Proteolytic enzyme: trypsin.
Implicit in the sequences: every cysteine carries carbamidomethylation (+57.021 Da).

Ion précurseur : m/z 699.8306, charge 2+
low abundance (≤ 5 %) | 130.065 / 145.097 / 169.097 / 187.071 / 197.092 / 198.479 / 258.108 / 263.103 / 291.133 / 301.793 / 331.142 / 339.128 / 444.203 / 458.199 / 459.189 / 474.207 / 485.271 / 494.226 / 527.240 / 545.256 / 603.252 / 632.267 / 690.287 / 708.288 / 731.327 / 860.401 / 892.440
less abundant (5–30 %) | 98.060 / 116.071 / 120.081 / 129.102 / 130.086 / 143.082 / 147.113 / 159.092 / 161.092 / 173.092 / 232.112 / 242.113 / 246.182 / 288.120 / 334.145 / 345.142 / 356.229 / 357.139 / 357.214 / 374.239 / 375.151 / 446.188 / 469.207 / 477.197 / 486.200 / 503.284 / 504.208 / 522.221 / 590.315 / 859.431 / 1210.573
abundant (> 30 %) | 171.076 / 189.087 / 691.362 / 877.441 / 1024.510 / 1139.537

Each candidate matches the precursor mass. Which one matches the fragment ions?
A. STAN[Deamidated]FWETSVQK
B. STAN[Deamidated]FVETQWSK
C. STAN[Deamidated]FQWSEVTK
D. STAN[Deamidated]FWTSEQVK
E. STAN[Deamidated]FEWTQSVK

Answer: D (STAN[Deamidated]FWTSEQVK).

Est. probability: 99%
Fragment ions: {"120.081": "immonium F", "129.102": "y1-H2O", "130.086": "y1-NH3", "145.097": "TA-CO internal", "147.113": "y1", "159.092": "immonium W", "161.092": "a2", "171.076": "b2-H2O", "173.092": "TA internal", "187.071": "AN[Deamidated] internal", "189.087": "b2", "242.113": "b3-H2O", "246.182": "y2", "258.108": "EQ internal", "263.103": "N[Deamidated]F internal", "288.120": "TAN[Deamidated] internal", "345.142": "SEQ internal", "356.229": "y3-H2O", "357.139": "b4-H2O", "357.214": "y3-NH3", "374.239": "y3", "375.151": "b4", "446.188": "TSEQ internal", "485.271": "y4-H2O", "494.226": "a5", "503.284": "y4", "504.208": "b5-H2O", "522.221": "b5", "590.315": "y5", "690.287": "b6-H2O", "691.362": "y6", "859.431": "y7-H2O", "877.441": "y7", "1024.510": "y8", "1139.537": "y9", "1210.573": "y10"}